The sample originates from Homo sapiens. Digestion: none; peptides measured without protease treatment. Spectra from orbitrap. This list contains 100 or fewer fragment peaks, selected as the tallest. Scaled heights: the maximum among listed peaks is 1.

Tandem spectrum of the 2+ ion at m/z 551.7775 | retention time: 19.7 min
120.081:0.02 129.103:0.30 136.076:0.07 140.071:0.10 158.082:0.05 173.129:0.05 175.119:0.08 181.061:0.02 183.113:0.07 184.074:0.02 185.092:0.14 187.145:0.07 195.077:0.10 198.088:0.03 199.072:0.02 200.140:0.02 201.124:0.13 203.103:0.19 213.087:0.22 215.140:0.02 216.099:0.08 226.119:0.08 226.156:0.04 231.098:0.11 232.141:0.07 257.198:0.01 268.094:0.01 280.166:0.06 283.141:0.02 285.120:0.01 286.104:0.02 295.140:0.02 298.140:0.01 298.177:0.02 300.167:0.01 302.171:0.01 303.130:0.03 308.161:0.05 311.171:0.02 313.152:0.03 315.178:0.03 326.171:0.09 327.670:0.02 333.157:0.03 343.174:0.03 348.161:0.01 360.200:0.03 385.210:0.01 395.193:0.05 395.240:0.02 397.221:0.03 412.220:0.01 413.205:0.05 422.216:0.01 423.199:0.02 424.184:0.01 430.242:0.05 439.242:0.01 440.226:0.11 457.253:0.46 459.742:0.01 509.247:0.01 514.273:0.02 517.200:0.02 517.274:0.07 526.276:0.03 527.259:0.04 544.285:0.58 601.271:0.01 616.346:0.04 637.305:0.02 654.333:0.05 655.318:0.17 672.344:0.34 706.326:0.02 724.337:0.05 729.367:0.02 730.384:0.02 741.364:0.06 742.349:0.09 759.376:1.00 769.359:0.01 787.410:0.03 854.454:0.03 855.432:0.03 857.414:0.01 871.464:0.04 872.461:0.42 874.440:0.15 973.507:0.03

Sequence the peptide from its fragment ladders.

With a charge of 2+, the precursor at m/z 551.7775 amounts to 1101.540 Da as a neutral molecule.

For the y series, read from the C-terminus and start from water plus a proton (19.018):
y1 175.119: +156.101 = R
y2 232.141: +57.022 = G
y3 360.200: +128.059 = Q
y4 457.253: +97.053 = P
y5 544.285: +87.032 = S
y6 672.344: +128.059 = Q
y7 759.376: +87.032 = S
y8 872.461: +113.085 = L/I
y9 973.507: +101.046 = T
Last y ion to whole peptide (MH+): 129.04 = E

It matches ETLSQSPQGR, which is 1101.541 Da by calculation. Telling L from I takes more than these masses.

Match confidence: 0.99
Identified fragments: {"173.129": "internal-LS-CO", "175.119": "y1", "183.113": "internal-LS-H2O", "185.092": "internal-SP", "187.145": "internal-TL-CO", "198.088": "internal-SQ-H2O", "201.124": "internal-LS", "203.103": "a2", "213.087": "b2-H2O", "215.140": "internal-TL", "216.099": "internal-SQ", "226.119": "internal-PQ", "231.098": "b2", "232.141": "y2", "283.141": "internal-PQG", "285.120": "internal-SQS-H2O", "295.140": "internal-QSP-H2O", "302.171": "internal-TLS", "303.130": "internal-SQS", "313.152": "internal-QSP", "326.171": "b3-H2O", "327.670": "y6-H2O++", "343.174": "y3-NH3", "360.200": "y3", "413.205": "b4-H2O", "439.242": "y4-H2O", "440.226": "y4-NH3", "457.253": "y4", "526.276": "y5-H2O", "527.259": "y5-NH3", "544.285": "y5", "654.333": "y6-H2O", "655.318": "y6-NH3", "672.344": "y6", "741.364": "y7-H2O", "742.349": "y7-NH3", "759.376": "y7", "854.454": "y8-H2O", "855.432": "y8-NH3", "872.461": "y8", "973.507": "y9"}